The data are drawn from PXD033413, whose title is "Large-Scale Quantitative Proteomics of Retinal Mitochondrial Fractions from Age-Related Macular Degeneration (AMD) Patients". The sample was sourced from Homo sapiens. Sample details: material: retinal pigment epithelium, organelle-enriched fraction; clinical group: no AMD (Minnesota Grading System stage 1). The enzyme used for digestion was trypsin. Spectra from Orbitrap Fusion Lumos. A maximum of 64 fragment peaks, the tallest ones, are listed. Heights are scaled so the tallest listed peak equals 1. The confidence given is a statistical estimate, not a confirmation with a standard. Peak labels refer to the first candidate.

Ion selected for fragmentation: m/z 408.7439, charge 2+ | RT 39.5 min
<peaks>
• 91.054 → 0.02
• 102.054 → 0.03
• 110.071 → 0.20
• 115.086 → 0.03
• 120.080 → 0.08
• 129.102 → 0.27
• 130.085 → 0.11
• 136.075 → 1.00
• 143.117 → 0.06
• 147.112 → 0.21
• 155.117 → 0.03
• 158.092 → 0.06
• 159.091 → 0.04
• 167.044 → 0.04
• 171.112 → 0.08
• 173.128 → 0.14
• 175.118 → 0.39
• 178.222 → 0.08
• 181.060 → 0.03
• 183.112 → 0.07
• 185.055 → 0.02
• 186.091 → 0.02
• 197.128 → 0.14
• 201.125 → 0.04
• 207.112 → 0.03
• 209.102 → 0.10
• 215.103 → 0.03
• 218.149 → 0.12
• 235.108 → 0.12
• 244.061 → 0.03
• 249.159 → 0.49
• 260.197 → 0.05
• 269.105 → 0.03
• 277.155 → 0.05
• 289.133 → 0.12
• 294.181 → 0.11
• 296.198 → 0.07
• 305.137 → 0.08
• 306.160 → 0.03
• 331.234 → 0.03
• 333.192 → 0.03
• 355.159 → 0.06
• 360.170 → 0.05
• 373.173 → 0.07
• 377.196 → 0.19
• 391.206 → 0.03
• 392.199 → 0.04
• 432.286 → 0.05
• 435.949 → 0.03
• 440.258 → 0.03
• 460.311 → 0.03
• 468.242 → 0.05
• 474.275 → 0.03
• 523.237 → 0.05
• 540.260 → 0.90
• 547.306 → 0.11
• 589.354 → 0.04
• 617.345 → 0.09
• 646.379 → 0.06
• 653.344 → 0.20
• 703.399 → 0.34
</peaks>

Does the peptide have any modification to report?
No, none to report.

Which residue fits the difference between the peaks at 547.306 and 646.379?
The spacing comes out at 99.073. That corresponds to valine (V), residue mass 99.068.

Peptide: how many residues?
It contains 8 residues.

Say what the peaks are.
147.112 y1, 218.149 y2, 331.234 y3, 432.286 y4, 547.306 y5, 646.379 y6, 703.399 y7, 171.112 b2, 129.102 y1-H2O, 130.085 y1-NH3, 201.125 y2-NH3, 468.242 b5-H2O, 143.117 a2

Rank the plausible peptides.
LGVDTIAK (near certain, 99%)

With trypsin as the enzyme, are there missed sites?
Missed sites: 0.

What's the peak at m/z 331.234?
m/z 331.234 is labelled y3, which refers to the last 3 residues (IAK), charge 1+.

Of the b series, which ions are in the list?
b2.